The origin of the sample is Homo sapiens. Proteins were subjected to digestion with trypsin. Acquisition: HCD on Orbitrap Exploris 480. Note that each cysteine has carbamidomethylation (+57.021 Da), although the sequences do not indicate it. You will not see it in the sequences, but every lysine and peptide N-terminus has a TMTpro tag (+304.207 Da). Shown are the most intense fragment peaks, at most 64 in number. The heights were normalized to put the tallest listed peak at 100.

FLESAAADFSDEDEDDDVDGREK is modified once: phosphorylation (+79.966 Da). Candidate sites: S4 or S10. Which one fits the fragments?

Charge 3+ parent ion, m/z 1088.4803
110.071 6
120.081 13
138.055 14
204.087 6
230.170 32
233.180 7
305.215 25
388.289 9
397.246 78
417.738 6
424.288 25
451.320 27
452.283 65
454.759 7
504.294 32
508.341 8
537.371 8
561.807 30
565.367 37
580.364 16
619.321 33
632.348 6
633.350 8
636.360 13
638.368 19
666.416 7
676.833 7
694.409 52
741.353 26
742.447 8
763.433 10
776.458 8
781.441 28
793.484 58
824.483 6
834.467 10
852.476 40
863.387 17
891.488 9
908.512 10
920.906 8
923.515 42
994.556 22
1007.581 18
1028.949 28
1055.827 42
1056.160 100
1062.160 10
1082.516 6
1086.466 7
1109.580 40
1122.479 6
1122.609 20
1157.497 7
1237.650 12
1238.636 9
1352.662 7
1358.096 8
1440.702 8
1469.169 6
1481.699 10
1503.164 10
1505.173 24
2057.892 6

The residue carrying it is S10: FLESAAADFS(ph)DEDEDDDVDGREK. There is a fit between b5 at 852.476, b6 at 923.515 and b8 at 1109.580 and S10, and none between b5 at 852.476, b6 at 923.515 and b8 at 1109.580 and S4.

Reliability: very high
Peak annotations: y1 (451.320), y2 (580.364), y4 (793.484), y4++ (397.246), y5 (908.512), y5++ (454.759), y6 (1007.581), y6++ (504.294), y7 (1122.609), y7++ (561.807), y8++ (619.321), y9 (1352.662), y9++ (676.833), y10 (1481.699), y10++ (741.353), y12++ (863.387), y13++ (920.906), b1 (452.283), b2 (565.367), b3 (694.409), b4 (781.441), b5 (852.476), b6 (923.515), b7 (994.556), b8 (1109.580), y4-NH3 (776.458), y5-NH3 (891.488), y15-H3PO4++ (1028.949), y16-H3PO4++ (1086.466), y18-H3PO4++ (1157.497), b4-H2O (763.433), b5-H2O (834.467), b9-H2O (1238.636), b11-H3PO4 (1440.702), a1 (424.288), a2 (537.371), a3 (666.416), a5 (824.483), prec-H3PO4+++ (1055.827), F immonium (120.081), whole tag (305.215), prec-H3PO4+++ isotope (1056.160)